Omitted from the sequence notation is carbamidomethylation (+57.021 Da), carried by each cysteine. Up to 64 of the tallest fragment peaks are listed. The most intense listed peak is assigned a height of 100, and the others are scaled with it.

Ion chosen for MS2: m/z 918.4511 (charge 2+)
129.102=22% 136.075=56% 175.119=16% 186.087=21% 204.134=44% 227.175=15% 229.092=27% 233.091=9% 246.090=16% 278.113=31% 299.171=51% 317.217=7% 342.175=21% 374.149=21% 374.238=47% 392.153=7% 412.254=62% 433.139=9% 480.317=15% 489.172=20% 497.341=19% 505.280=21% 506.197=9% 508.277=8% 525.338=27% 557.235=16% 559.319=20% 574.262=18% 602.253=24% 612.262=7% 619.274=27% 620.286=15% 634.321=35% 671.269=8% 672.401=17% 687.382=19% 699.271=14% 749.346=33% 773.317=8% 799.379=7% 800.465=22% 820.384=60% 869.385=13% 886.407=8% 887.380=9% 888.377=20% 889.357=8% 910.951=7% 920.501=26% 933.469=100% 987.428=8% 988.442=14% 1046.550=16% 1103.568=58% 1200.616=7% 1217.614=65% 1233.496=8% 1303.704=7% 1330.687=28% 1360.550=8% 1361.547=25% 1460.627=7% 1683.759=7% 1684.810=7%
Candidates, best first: {"YNNNLNGILADEMGLGK": 0.99}
Elemental formula: C78H126N22O27S; Intensity explained: 55%
Explained peaks: y1-H2O 129.10; imm. Y 136.08; y2 204.13; internal-IL 227.18; internal-NN 229.09; b2 278.11; y3 317.22; internal-NNL 342.18; y4 374.24; b3 392.15; internal-DEMG 433.14; b4-NH3 489.17; y5 505.28; b4 506.20; b5-NH3 602.25; y6 634.32; y7 749.35; b7-NH3 773.32; y8 820.38; b8-NH3 886.41; y9 933.47; y10 1046.55; y11 1103.57; y12 1217.61; y13 1330.69

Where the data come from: This sample is of Homo sapiens origin. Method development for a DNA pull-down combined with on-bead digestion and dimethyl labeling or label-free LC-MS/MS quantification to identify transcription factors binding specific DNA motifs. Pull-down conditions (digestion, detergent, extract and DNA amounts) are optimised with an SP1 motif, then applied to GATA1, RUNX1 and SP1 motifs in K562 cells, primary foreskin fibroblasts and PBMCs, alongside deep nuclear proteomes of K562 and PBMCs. Fragmentation type: HCD.